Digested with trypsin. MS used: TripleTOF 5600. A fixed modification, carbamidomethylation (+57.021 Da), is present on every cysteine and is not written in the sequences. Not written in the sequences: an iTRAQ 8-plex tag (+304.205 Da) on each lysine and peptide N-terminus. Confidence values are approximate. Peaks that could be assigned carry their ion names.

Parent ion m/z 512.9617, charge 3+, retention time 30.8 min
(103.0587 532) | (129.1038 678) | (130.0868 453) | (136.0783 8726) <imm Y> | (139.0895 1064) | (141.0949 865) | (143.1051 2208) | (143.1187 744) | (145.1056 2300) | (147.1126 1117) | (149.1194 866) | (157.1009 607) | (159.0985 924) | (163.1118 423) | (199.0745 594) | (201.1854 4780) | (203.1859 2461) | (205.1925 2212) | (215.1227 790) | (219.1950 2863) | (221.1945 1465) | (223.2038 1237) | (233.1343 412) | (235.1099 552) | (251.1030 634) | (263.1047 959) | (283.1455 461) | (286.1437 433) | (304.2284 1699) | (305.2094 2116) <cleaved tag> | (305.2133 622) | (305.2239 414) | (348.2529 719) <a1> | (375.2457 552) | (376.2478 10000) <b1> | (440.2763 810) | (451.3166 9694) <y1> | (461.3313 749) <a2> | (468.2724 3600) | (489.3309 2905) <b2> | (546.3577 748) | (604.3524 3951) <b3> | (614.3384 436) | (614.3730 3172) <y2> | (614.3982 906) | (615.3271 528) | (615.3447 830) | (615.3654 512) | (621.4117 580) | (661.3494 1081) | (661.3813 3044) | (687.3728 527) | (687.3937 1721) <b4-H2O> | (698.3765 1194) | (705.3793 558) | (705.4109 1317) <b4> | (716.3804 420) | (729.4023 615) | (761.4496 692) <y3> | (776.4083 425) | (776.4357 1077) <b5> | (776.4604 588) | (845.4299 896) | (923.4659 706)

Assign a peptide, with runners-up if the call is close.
{"ALDTAFYK": "99%"}

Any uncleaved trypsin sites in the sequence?
Missed sites: 0.

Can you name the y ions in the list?
y1, y2 and y3.

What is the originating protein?
TROVE domain-containing protein (RO60, A0ABI7Y3N1), residues 361 to 368.